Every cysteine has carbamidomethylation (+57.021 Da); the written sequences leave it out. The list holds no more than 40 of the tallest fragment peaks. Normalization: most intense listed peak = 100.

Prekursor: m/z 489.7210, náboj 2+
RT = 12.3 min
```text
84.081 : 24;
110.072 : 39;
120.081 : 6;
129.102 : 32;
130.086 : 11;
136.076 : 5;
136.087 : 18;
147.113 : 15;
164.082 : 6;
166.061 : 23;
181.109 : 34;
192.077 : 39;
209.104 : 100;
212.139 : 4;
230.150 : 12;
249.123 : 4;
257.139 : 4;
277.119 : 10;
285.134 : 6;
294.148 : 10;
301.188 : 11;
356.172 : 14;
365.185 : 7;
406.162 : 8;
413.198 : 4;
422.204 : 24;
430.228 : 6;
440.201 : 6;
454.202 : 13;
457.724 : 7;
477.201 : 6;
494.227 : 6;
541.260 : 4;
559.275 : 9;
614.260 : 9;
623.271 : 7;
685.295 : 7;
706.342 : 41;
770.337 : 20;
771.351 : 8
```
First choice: AHFEEAM[+15.9949]K
Certainty: very high, 99%
Modified residues: oxidation on M7
Formula: C42H63N11O14S
Bond coverage: 7 of 7
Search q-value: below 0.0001
Species: Mytilus edulis
Marked peaks:
```text
84.081 : 24 immonium K-NH3;
110.072 : 39 immonium H;
120.081 : 6 immonium F;
129.102 : 32 y1-H2O;
130.086 : 11 y1-NH3;
136.076 : 5 n/a;
136.087 : 18 n/a;
147.113 : 15 y1;
164.082 : 6 n/a;
166.061 : 23 n/a;
181.109 : 34 a2;
192.077 : 39 n/a;
209.104 : 100 b2;
212.139 : 4 n/a;
230.150 : 12 y2-CH4SO;
249.123 : 4 n/a;
257.139 : 4 internal HF-CO;
277.119 : 10 y2-NH3;
285.134 : 6 internal HF;
294.148 : 10 y2;
301.188 : 11 y3-CH4SO;
356.172 : 14 b3;
365.185 : 7 y3;
406.162 : 8 internal FEE;
413.198 : 4 n/a;
422.204 : 24 y7-CH4SO++;
430.228 : 6 y4-CH4SO;
440.201 : 6 n/a;
454.202 : 13 y7++;
457.724 : 7 parent-CH4SO++;
477.201 : 6 y4-NH3;
494.227 : 6 y4;
541.260 : 4 n/a;
559.275 : 9 y5-CH4SO;
614.260 : 9 b5;
623.271 : 7 y5;
685.295 : 7 b6;
706.342 : 41 y6-CH4SO;
770.337 : 20 y6;
771.351 : 8 n/a
```

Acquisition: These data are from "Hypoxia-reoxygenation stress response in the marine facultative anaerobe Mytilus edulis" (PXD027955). The sample under study is from Mytilus edulis. The study tests how isolated mitochondria of the blue mussel respond to acute hypoxia-reoxygenation stress (10 min anoxia then 15 min reoxygenation) compared with normoxic controls. Enriched mitochondrial phosphoproteins were analysed by label-free LC-MS/MS in five biological replicates per condition. Digestion protease: trypsin. Instrument used: Q Exactive.